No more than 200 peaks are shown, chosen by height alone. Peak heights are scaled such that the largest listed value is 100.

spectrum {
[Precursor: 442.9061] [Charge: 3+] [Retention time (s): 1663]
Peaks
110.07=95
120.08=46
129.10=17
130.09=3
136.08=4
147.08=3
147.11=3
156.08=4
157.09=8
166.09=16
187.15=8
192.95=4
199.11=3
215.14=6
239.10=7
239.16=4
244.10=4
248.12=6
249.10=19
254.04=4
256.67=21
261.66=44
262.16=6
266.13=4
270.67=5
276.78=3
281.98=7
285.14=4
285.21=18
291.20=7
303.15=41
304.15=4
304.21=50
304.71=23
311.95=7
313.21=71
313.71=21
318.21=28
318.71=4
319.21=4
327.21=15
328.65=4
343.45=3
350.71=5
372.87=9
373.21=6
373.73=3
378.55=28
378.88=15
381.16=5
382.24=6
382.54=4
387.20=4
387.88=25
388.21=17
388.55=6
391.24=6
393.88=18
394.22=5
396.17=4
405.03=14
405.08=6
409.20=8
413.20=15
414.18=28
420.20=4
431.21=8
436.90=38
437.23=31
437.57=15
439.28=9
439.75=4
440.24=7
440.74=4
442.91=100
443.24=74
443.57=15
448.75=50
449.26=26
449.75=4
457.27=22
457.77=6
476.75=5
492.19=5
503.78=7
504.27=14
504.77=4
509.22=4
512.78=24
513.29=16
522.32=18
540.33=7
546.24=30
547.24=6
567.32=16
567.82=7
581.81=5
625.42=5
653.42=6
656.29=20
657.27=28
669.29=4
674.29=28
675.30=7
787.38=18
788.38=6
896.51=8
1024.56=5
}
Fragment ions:
ion	m/z
imm. H	110.07
imm. F	120.08
y1	166.09
int TL-CO	187.15
int TL	215.14
int QD	244.10
b5-H2O^2	261.66
b5-H2O^2 isotope	262.16
int QH	266.13
b5^2	270.67
y2-H2O	285.14
b2	285.21
y2	303.15
y2 isotope	304.15
b6-H2O^2	318.21
b6^2	327.21
y5-H2O^2	328.65
int DQH	381.16
b7-H2O^2	382.24
b7^2	391.24
y3-H2O	413.20
y3-NH3	414.18
y3	431.21
precursor-H2O^3	436.90
precursor-H2O^3 isotope	437.23
precursor-H2O^3 2nd isotope	437.57
b4	439.28
b8-H2O^2	439.75
b8-NH3^2	440.24
b8-NH3^2 isotope	440.74
precursor^3	442.91
precursor^3 isotope	443.24
precursor^3 2nd isotope	443.57
b8^2	448.75
b8^2 isotope	449.26
b8^2 2nd isotope	449.75
b9-H2O^2	503.78
b9-NH3^2	504.27
b9-NH3^2 isotope	504.77
b9^2	512.78
b9^2 isotope	513.29
b5-H2O	522.32
b5	540.33
y4	546.24
y4 isotope	547.24
a6	625.42
b6	653.42
y5-H2O	656.29
y5-NH3	657.27
y5	674.29
y5 isotope	675.30
y6	787.38
y6 isotope	788.38
b8	896.51
b9	1024.56
Best hit: RKPGTLQDQHF
Chance of being right: 99%
Modifications: none
Chemical formula: C58H91N19O17
Mass error: +9.4 ppm
Matched intensity: 65%
Protein: Taperin (TPRN, Q4KMQ1)
Position in protein: 507-517
Order not shown by the fragments: R1-K2, P3-G4

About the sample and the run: Species sampled: Homo sapiens. Fragmentation used: HCD.